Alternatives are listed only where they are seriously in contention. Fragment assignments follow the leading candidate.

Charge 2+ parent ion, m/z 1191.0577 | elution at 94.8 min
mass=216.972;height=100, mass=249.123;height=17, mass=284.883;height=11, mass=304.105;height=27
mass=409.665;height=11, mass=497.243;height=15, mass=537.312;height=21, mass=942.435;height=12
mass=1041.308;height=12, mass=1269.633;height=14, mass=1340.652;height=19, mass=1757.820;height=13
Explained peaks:
| m/z | ion |
|---|---|
| 942.435 | y7 |
| 1269.633 | y10 |
| 1340.652 | y11 |
| 249.123 | b2 |
| 497.243 | b4 |
Top candidate: FTFTQSEAEADVLYNFSHFK
Probability: 90%
Calculated mass: 2380.1012 Da
Bonds covered: 5 of 19
Species: Bos taurus
Precursor neutral mass: 2380.101 Da
Order not fixed by the main ion series: F1-T2, F3-T4, Q5-E9, D11-L13, Y14-K20

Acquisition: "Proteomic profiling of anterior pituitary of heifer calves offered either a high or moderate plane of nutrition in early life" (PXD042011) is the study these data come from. Species of origin: Bos taurus. The study asks how an enhanced plane of nutrition in early life affects the anterior pituitary proteome of heifer calves. Calves were fed a high or moderate plane of nutrition from 3 to 21 weeks of age. Anterior pituitary tissue was then harvested for label-free proteomics. Experimental condition: material: anterior pituitary; treatment: high plane of nutrition; time: 21 weeks of age. Proteolysis: trypsin. Fragment spectra were generated by HCD and measured on Q Exactive HF.